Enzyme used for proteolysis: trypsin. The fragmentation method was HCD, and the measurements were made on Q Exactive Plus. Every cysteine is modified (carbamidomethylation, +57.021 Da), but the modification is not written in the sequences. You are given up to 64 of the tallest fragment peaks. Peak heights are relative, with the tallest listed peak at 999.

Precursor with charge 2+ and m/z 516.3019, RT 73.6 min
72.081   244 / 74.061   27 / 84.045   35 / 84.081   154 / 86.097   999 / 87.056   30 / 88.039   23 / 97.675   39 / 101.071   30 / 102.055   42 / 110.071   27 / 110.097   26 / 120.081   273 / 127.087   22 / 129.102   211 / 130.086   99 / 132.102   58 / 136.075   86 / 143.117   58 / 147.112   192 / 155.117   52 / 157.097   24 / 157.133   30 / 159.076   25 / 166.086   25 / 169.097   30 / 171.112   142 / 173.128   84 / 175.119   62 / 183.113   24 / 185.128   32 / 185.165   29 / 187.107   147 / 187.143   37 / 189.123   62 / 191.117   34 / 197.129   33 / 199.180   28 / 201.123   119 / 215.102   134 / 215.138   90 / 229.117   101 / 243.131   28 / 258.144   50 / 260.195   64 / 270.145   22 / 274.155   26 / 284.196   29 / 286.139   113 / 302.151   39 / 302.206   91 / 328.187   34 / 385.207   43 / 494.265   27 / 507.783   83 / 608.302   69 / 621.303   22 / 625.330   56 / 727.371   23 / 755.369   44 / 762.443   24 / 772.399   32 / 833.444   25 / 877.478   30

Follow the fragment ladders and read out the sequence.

A precursor at m/z 516.3019 with charge 2+ means a neutral mass of 1030.589 Da.

y-ion series, C-terminus onward, starting at 19.018 (water plus a proton):
y1 147.112: +128.094 = K
y2 260.195: +113.083 = L/I
y? 762.443: +502.248 = an unassigned stretch
y? 877.478: +115.035 = D
Gap from the last y ion to MH+: 154.12 = K with the terminal +26.02

The b series goes from the N-terminus, and its starting value is a proton (1.007):
b1 155.117: +154.110 = K with the terminal +26.02
b2 270.145: +115.028 = D
b? 625.330: +355.185 = an unassigned stretch
b? 772.399: +147.069 = F
Remaining mass between the last b ion and MH+ - H2O: 241.19 = possibly K + L/I (order not shown)

From these steps alone: (+26.02)-KD<355.185>FLK. Mass does not tell L from I, so L stands for either.

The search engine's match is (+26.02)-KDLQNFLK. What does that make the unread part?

The gap of 355.185 is LQN, calculated 355.186.
Its calculated mass is 1030.581 Da, and the precursor gives 1030.589.

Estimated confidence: good, 85%
Fragment matches: 84.045 is immonium Q-NH3 | 84.081 is immonium K-NH3 | 86.097 is immonium L/I | 87.056 is immonium N | 88.039 is immonium D | 101.071 is immonium Q | 120.081 is immonium F | 129.102 is y1-H2O | 130.086 is y1-NH3 | 147.112 is y1 | 155.117 is b1 | 201.123 is internal DL-CO | 229.117 is internal DL | 260.195 is y2 | 270.145 is b2 | 494.265 is b4-NH3 | 507.783 is precursor-NH3 2+ | 608.302 is b5-NH3 | 625.330 is b5 | 755.369 is b6-NH3 | 762.443 is y6 | 772.399 is b6 | 877.478 is y7